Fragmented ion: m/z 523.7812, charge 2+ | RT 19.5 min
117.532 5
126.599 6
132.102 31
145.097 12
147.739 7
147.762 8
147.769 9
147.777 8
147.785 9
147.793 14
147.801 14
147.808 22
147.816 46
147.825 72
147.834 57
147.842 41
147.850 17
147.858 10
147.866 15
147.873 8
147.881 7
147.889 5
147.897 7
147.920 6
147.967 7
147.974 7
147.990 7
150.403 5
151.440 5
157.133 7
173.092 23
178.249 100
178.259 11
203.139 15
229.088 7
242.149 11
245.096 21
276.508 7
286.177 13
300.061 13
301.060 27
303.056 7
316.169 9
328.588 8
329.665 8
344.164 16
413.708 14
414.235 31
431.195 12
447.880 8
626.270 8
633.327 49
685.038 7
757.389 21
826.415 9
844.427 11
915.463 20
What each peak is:
* 132.10 = y1
* 203.14 = y2
* 633.33 = y6
* 173.09 = b2
* 286.18 = b3
* 414.24 = b4
* 757.39 = b7
* 844.43 = b8
* 915.46 = b9
* 826.42 = b8-H2O
* 145.10 = a2
* 344.16 = internal PM[Oxidation]V
* 431.20 = internal PM[Oxidation]VS
Peptide matches:
* TALQPM[Oxidation]VSAL - probable
Modifications: oxidation on M6
Calculated mass: 1045.5478 Da
Precursor error: +0.1 ppm
Protein: Uromodulin (UMOD, P07911)
Residues: 437-446
Precursor neutral mass: 1045.548 Da
Peptide ends: one end was not made by the enzyme
Order taken from the database: T1-A2, P5-V7

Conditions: The analysed material came from Homo sapiens. Sample details: material: blood plasma IgG; clinical group: healthy control. The sample was digested using trypsin. The spectra come from Orbitrap Fusion Lumos, and fragmentation was by HCD.